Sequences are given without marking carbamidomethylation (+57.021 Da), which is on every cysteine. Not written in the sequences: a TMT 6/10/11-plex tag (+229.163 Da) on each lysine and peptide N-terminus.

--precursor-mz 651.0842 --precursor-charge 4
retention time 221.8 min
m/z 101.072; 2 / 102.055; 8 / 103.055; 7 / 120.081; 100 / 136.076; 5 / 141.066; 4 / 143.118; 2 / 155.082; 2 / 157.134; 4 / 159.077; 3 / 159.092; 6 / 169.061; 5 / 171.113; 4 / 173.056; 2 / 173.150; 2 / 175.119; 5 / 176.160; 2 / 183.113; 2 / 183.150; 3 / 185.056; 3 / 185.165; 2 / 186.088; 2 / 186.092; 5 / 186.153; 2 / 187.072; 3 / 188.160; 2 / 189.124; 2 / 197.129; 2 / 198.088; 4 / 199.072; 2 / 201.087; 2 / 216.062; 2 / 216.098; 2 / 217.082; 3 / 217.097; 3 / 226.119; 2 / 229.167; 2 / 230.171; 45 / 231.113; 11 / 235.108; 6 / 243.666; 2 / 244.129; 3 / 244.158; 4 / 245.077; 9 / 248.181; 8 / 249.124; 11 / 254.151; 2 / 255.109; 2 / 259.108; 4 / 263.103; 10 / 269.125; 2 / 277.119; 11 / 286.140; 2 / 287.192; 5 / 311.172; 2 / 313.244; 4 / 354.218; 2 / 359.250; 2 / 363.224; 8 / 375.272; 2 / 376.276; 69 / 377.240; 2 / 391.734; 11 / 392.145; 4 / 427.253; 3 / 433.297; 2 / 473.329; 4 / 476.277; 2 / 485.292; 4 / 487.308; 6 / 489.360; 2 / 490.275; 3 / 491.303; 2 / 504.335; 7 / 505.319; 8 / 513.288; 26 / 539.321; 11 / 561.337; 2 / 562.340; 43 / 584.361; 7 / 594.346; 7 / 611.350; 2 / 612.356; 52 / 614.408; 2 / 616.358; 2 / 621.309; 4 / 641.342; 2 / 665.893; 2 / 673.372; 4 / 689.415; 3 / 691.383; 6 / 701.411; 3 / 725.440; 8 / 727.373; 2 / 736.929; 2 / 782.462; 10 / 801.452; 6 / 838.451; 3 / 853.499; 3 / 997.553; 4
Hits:
#1 GPEVLGASGVFDEFEFEGEK, 0.99
Mods: only the fixed ones | Formula: C113[13C]8H179N23[15N]2O38 | Calculated monoisotopic mass: 2600.3052 Da | Error: +1.0 ppm | Bonds covered: 12 of 19 | Taxon: Emiliania huxleyi
Peak identities:
m/z 376.28: y1+ +K
m/z 505.32: y2+ +E
m/z 562.34: y3+ +G
m/z 691.38: y4+ +E
m/z 838.45: y5+ +F
m/z 287.19: b1+ +G
m/z 513.29: b3+ +PE
m/z 612.36: b4+ +V
m/z 725.44: b5+ +L
m/z 782.46: b6+ +G
m/z 853.50: b7+ +A
m/z 997.55: b9+ +SG
m/z 359.25: y1-NH3+
m/z 487.31: y2-H2O+
m/z 244.16: y2-H2O++
m/z 673.37: y4-H2O+
m/z 594.35: b4-H2O+
m/z 485.29: a3+
m/z 584.36: a4+
m/z 141.07: AS-H2O internal
m/z 143.12: LG-CO internal
m/z 159.08: AS internal
m/z 169.06: EG-H2O internal
m/z 171.11: LG internal
m/z 187.07: EG internal
m/z 198.09: GAS-H2O internal
m/z 216.10: GAS internal
m/z 217.08: DE-CO internal
m/z 226.12: SGV-H2O internal
m/z 235.11: FD-CO internal
m/z 244.13: SGV internal
m/z 245.08: DE internal
m/z 249.12: EF-CO internal
m/z 259.11: EF-H2O internal
m/z 263.10: FD internal
m/z 277.12: EF internal
m/z 392.15: FDE internal
m/z 102.06: immonium E
m/z 120.08: immonium F
m/z 230.17: intact tag

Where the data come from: Sample organism: Emiliania huxleyi. Protease: trypsin. The measurements used Q Exactive HF as the mass spectrometer and HCD for fragmentation.